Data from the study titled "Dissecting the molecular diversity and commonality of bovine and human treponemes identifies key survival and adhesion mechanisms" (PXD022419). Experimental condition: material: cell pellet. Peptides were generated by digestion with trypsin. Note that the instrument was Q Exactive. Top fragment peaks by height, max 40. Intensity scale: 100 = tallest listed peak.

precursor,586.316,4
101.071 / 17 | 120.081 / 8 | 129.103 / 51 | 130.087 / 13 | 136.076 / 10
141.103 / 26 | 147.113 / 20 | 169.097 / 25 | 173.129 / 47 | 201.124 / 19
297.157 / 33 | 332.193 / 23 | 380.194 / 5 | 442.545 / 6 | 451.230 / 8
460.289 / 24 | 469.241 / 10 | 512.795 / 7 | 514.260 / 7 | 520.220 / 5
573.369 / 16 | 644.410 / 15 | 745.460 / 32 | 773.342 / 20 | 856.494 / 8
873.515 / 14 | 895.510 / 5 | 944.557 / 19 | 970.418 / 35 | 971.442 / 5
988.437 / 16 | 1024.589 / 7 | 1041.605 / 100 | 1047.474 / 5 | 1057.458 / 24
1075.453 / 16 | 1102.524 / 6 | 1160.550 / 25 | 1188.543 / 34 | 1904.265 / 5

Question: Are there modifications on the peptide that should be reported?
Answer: No, none.

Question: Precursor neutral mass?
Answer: With 1.00728 as the proton mass, (m/z − 1.00728) × 4 = 2341.235 Da.

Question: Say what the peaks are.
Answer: y1 +K 147.11; y3 +GQ 332.19; y4 +K 460.29; y5 +I 573.37; y6 +A 644.41; y7 +T 745.46; y8 +Q 873.52; y9 +A 944.56; y10 +P 1041.61; b2 +IS 201.12; b11 1188.54; y1-18 129.10; y1-17 130.09; y8-17 856.49; y10-17 1024.59; y10-17^2 512.80; a2 173.13; a11 1160.55; internal-PA-28 141.10; internal-PA 169.10; internal-PAQ 297.16; internal-PAQTA 469.24; internal-DERI 514.26; immonium Q 101.07

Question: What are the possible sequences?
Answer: ISGDERIDNTSLPAQTAIKGQK (secure)